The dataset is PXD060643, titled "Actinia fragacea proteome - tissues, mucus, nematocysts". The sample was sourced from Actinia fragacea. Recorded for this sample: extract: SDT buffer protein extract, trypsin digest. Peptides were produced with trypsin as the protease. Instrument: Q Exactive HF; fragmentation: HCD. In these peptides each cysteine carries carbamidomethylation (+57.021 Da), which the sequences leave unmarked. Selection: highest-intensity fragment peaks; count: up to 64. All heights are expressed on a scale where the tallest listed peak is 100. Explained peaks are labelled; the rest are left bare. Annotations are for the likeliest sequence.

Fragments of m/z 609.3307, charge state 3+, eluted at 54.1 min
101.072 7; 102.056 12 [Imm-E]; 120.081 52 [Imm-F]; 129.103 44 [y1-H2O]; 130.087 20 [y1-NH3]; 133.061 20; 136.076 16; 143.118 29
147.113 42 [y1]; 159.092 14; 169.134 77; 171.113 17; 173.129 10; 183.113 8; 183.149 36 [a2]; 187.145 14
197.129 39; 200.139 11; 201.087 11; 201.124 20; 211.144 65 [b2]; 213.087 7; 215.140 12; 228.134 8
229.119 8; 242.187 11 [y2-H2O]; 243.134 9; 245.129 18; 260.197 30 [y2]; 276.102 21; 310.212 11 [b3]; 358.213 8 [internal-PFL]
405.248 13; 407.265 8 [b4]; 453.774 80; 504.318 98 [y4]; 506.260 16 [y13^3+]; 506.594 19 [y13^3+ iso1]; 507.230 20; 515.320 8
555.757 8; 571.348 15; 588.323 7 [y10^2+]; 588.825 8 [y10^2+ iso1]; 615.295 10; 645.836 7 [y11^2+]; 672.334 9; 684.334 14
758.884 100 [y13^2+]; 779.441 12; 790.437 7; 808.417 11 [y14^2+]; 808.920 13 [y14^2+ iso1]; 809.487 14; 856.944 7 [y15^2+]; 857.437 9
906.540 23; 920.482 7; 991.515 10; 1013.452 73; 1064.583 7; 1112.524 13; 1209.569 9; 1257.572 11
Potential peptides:
- LPVPEDGRIETDPFLK: secure, 99%
Modifications: none | Error: +4.4 ppm | Explained intensity: 45% | Bond coverage: 9 of 15 | Protein: Glycolipid transfer protein-like (LOC116305754, A0A6P8IWT3) | Measured neutral mass: 1824.970 Da | Termini: one end was not made by the enzyme | Stretches of unproven order: G7-D12, P13-F14